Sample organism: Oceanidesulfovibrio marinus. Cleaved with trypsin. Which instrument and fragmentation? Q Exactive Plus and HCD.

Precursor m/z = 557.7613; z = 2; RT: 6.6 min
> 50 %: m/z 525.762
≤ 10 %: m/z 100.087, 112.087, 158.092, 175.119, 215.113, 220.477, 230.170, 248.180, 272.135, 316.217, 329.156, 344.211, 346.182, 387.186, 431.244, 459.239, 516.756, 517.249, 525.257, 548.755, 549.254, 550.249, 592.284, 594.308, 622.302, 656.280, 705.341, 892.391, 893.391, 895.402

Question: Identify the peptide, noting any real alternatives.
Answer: (+229.16)-NDYM(+15.99)GGGR (0.99)

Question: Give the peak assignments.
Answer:
175.119  y1
346.182  y4
656.280  y6
344.211  b1
459.239  b2
622.302  b3
158.092  y1-NH3
215.113  y2-NH3
272.135  y3-NH3
329.156  y4-NH3
592.284  y6-CH4SO
705.341  b4-CH4SO
316.217  a1
431.244  a2
594.308  a3
525.762  prec-CH4SO^2+
548.755  prec-H2O^2+
112.087  immonium R-NH3
230.170  intact tag
549.254  prec-H2O^2+ isotope

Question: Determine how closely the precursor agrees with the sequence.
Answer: We calculate m/z 557.7611, so the error is +0.4 ppm.

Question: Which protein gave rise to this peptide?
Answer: Phosphoribosylformylglycinamidine synthase subunit PurL (purL, A0ABX6NF98), residues 793 to 800.

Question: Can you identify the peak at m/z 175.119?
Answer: m/z: 175.119 | Ion: y1 | Description: the last residue (R), charge 1+

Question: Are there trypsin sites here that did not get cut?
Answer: Zero missed sites.